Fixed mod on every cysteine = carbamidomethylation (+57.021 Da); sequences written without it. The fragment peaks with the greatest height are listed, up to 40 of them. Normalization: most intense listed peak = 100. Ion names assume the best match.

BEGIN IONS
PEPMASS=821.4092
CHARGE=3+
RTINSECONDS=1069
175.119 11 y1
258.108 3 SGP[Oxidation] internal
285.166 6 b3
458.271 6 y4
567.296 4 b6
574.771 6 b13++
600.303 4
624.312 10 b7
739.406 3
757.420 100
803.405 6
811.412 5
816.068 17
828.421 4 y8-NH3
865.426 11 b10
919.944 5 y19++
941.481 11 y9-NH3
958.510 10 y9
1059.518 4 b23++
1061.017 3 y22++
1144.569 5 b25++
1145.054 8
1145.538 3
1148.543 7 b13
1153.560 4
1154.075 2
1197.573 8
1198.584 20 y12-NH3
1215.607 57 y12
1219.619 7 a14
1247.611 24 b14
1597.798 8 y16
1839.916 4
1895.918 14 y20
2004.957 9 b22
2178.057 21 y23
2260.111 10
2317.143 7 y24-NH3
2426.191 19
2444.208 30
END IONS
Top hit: GARGPQGPSGP[Oxidation]P[Oxidation]GVP[Oxidation]GSP[Oxidation]GSSRP[Oxidation]GLR
Probability: 0.40

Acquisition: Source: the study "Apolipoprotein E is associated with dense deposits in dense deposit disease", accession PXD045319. The sample was taken from Homo sapiens. Experimental condition: material: laser-microdissected glomeruli (FFPE kidney biopsy); clinical group: C3 glomerulonephritis. The digest was prepared with trypsin.